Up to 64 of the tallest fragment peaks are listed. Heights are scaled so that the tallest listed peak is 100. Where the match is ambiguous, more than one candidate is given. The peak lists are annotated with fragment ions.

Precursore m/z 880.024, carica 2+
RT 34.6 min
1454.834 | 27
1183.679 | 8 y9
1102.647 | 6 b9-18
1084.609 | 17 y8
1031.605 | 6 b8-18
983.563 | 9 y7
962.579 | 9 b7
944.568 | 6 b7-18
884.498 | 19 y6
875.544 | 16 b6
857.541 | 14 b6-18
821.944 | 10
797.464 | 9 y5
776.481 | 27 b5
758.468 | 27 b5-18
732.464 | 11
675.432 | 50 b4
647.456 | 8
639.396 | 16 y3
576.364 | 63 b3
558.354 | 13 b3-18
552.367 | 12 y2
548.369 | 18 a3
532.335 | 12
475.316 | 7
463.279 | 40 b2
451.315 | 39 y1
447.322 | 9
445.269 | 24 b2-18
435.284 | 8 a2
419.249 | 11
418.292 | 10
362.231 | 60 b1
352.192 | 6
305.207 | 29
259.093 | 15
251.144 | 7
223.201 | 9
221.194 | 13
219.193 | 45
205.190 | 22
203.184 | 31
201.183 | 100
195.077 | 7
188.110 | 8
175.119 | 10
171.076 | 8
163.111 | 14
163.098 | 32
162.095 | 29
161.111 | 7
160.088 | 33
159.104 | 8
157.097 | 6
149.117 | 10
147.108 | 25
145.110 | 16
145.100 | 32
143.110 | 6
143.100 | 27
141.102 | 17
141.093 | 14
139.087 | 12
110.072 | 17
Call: (itraq8)-GTLVTVSSASTK(itraq8) - 99%
Modified residues: an iTRAQ 8-plex tag on the N-terminus and an iTRAQ 8-plex tag on K12 | Molecular formula: C62[13C]14H135N19[15N]2O25 | Theoretical neutral mass: 1758.0348 Da | Source protein: Immunoglobulin gamma-1 heavy chain (P0DOX5) | Neutral mass: 1758.033 Da | Specificity: one end was not made by the enzyme

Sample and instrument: Species of origin: Homo sapiens. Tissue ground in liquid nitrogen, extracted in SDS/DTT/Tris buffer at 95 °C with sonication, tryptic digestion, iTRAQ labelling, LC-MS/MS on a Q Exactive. Experimental condition: material: uterosacral ligament connective tissue. Digestion enzyme: trypsin. The measurements were made on Q Exactive.